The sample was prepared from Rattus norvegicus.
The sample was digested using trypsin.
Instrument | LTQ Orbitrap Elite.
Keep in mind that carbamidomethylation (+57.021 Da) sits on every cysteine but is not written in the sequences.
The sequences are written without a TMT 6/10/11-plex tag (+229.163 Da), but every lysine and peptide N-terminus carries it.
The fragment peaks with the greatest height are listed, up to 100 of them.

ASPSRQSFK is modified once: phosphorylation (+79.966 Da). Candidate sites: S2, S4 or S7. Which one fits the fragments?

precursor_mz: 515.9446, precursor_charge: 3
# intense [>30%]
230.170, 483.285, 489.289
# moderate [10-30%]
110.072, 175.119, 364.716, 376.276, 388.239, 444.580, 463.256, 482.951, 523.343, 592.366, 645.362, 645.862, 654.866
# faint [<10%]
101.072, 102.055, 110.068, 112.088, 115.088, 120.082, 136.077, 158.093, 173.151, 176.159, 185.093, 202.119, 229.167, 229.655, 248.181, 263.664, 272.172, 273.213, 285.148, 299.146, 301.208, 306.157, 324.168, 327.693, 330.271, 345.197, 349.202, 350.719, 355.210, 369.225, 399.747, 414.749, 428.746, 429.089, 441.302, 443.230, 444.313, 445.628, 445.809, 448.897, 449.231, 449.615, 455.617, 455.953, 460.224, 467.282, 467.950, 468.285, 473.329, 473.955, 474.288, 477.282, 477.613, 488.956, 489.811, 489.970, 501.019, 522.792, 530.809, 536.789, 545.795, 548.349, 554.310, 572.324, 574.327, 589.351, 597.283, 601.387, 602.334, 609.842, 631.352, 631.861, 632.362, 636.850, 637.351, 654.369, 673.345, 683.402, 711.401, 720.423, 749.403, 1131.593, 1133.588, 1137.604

The ions b5^2 at 364.716, b6^2 at 428.746 and b4 at 572.324 fit S7 and not S4. Compatible with b5^2 at 364.716, b2 at 388.239 and b4 at 572.324: S7. Not compatible: S2. ASPSRQS(ph)FK, with S7 as the site.

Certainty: firm, 99%
Ions assigned: 101.072 is Imm-Q, 112.088 is Imm-R-NH3, 120.082 is Imm-F, 230.170 is whole tag, 273.213 is a1, 301.208 is b1, 364.716 is b5^2, 376.276 is y1, 388.239 is b2, 428.746 is b6^2, 463.256 is b7-H3PO4^2, 467.282 is b3-H2O, 483.285 is parent-H3PO4^3, 523.343 is y2, 530.809 is y7-H3PO4^2, 536.789 is b8-H3PO4^2, 554.310 is b4-H2O, 572.324 is b4, 574.327 is y8-H3PO4^2, 592.366 is y3-H3PO4, 711.401 is b5-NH3, 720.423 is y4-H3PO4